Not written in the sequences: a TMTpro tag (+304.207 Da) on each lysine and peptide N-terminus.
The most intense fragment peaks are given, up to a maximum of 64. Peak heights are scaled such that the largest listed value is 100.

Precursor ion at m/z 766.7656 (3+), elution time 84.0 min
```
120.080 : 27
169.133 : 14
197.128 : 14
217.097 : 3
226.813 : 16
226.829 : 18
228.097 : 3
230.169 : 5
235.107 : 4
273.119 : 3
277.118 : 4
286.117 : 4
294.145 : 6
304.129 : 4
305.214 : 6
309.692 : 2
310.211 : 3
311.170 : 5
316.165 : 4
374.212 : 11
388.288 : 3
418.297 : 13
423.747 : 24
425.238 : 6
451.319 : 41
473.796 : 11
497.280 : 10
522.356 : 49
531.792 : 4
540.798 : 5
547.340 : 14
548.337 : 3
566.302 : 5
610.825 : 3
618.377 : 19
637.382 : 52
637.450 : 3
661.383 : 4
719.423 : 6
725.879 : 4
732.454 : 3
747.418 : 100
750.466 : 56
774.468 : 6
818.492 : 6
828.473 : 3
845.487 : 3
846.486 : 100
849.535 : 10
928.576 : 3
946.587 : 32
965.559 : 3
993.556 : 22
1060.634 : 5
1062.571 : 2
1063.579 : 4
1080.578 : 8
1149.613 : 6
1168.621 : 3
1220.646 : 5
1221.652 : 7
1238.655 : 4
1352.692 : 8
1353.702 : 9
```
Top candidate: IEAEVFSSANPVLDAK (99%)
Measured neutral mass: 2297.275 Da; Stretches of unproven order: S8-A9
Fragment annotation:
- 747.418: b4
- 846.486: b5
- 750.466: y4
- 637.382: y3
- 522.356: y2
- 451.319: y1
- 946.587: y6
- 120.080: imm(F)
- 993.556: b6
- 618.377: b3
- 547.340: b2
- 169.133: int PV-CO
- 197.128: int PV
- 418.297: b1
- 473.796: y6++
- 849.535: y5
- 1353.702: b10 M+1
- 1352.692: b10
- 1080.578: b7
- 1221.652: b9-H2O M+1
- 305.214: whole tag
- 719.423: a4
- 1149.613: b8-H2O
- 425.238: int PVLD
- 818.492: a5
- 1220.646: b9-H2O
- 1060.634: y7
- 311.170: int NPV
- 1238.655: b9
- 235.107: int FS
- 273.119: int SAN
- 732.454: y4-H2O
- 310.211: int PVL
- 217.097: int FS-H2O
- 965.559: a6
- 828.473: b5-H2O
- 928.576: y6-H2O
- 1062.571: b7-H2O

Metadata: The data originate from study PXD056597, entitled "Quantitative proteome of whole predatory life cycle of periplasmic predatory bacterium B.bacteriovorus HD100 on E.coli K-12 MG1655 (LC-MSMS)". Sampled organism(s): Bdellovibrio bacteriovorus HD100. The sample: strain: HD100 and K-12 MG1655; material: cell pellet; genotype: wild type; medium: Ca/HEPES buffer. The digesting enzyme was trypsin. The data come from Orbitrap Fusion Lumos.